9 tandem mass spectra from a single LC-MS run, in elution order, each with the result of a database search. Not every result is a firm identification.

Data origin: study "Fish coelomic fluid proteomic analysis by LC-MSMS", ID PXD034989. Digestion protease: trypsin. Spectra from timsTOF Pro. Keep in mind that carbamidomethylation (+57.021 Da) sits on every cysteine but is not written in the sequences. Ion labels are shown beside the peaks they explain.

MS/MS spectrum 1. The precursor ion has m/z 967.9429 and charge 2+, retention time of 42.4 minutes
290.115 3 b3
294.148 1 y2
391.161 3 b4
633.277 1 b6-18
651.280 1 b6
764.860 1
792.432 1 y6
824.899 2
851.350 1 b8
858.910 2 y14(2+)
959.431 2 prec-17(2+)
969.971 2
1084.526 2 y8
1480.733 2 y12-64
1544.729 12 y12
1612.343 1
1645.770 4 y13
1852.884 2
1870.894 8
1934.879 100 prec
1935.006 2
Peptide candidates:
#1 SMATPYAEEYKEQLM(ox)K [0.90]
Measured neutral mass: 1933.871 Da

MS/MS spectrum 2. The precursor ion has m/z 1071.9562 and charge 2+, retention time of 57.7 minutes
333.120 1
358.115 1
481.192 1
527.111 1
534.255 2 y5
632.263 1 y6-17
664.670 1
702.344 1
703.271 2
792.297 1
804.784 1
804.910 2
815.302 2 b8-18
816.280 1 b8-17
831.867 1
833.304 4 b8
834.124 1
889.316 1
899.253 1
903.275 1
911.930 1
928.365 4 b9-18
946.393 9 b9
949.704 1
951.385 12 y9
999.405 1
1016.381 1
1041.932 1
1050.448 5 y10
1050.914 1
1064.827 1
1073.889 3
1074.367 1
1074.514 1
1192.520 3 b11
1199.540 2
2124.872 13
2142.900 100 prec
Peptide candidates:
#1 AEGQSNDMIFVGNMDNDGTK [0.90]
Measured neutral mass: 2141.898 Da

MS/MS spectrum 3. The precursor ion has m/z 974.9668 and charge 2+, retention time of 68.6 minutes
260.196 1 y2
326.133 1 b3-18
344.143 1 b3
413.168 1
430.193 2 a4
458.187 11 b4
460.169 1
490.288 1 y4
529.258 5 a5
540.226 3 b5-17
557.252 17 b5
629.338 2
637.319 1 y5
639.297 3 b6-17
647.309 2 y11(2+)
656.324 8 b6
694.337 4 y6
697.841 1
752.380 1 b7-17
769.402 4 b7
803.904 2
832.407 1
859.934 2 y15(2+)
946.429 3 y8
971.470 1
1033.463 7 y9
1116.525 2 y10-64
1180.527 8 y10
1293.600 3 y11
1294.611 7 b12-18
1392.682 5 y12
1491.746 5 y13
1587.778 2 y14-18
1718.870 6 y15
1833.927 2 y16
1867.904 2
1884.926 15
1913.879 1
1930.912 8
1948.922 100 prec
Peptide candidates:
#1 DDLNVVLFSDHGM(ox)TELK [0.50]
#2 DDINVVLFSDHGM(ox)TELK [0.50]
The I/L forms fit the peaks equally well.
Measured neutral mass: 1947.919 Da

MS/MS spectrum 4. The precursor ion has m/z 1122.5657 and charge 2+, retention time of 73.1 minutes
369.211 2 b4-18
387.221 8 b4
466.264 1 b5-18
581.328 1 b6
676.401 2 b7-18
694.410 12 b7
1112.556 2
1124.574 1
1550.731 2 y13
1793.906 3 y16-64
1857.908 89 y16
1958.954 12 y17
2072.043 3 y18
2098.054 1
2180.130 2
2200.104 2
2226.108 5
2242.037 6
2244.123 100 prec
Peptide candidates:
#1 ATITPPLPEETDTM(ox)TLEQLK [0.90]
Measured neutral mass: 2243.117 Da

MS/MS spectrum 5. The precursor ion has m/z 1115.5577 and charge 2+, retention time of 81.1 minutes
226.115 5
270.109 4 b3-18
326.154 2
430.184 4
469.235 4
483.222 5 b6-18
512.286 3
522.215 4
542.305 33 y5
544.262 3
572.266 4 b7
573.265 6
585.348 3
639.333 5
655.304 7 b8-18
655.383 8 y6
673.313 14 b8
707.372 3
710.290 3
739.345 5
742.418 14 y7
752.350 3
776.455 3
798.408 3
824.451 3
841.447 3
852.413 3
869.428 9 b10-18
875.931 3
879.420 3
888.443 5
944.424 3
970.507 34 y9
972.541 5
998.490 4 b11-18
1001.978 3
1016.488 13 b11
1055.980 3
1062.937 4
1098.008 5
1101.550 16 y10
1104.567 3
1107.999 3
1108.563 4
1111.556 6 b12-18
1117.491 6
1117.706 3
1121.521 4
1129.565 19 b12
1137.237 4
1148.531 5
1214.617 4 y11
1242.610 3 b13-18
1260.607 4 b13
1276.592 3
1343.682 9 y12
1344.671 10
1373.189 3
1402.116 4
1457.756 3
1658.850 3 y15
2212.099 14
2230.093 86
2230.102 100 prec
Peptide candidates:
#1 GTEAAAATTIEIMPMSLPGNVR [0.90]
Measured neutral mass: 2229.101 Da

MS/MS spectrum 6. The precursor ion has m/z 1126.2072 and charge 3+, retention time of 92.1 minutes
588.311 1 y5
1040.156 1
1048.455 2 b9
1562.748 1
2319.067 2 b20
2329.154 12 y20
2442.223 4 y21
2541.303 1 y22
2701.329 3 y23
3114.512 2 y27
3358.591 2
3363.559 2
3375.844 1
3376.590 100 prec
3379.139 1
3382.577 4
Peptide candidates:
#1 FDCGPVCVLPVFM(ox)KPGQCPIPEMIPLCAK [0.70]
#2 FDCGPVCVLPVFMKPGQCPIPEM(ox)IPLCAK [0.20]
Too few site-determining ions to place the modification firmly.
Measured neutral mass: 3375.600 Da

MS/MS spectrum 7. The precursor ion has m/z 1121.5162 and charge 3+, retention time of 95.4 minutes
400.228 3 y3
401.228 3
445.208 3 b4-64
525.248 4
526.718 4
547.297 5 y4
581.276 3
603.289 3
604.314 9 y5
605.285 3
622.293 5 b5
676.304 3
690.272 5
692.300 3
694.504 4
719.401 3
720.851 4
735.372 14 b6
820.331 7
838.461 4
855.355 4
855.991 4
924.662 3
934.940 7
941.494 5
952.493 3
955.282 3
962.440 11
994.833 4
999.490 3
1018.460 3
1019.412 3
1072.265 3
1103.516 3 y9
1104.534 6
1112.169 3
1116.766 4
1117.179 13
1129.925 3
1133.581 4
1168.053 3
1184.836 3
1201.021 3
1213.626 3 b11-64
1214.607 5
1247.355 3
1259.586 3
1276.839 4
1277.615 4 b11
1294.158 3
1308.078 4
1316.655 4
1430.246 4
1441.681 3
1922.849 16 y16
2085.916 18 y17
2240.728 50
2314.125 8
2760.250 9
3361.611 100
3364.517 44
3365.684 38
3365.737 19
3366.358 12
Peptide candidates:
#1 M(ox)VFDLLPMQSVYPYSVEDEPECIGFQPR [0.90]
Measured neutral mass: 3361.527 Da

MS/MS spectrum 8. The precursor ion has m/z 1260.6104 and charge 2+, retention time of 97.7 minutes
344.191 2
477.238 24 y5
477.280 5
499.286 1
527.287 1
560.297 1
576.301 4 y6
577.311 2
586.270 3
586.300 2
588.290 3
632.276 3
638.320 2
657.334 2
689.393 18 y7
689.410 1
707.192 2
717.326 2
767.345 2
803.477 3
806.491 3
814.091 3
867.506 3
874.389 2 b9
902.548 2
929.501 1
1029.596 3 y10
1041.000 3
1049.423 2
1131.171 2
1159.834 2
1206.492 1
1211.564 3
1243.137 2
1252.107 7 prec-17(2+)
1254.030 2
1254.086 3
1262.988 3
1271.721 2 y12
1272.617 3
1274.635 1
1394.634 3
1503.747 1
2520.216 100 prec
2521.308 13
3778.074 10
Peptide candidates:
#1 EALAAAEMSMDEIEQVILVGGSTR [0.90]
Measured neutral mass: 2519.206 Da

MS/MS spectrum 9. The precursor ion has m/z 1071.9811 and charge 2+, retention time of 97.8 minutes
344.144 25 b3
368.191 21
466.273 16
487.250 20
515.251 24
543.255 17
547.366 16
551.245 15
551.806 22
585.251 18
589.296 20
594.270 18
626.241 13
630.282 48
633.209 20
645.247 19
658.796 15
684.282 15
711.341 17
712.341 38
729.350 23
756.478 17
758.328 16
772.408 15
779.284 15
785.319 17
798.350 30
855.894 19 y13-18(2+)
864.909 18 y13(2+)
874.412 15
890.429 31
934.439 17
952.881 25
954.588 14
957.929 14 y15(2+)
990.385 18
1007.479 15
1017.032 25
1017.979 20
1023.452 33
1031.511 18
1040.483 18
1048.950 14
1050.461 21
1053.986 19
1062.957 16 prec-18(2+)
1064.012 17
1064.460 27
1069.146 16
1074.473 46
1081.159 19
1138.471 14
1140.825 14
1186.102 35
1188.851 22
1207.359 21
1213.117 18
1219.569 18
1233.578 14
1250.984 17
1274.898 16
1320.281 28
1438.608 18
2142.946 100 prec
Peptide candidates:
#1 DLDADTVM(ox)M(ox)LINYMYFR [0.30]
#2 DLDADTVM(ox)MLINYM(ox)YFR [0.15]
#3 DLDADTVMM(ox)LINYM(ox)YFR [0.15]
Too few site-determining ions to place the modification firmly.
Measured neutral mass: 2141.948 Da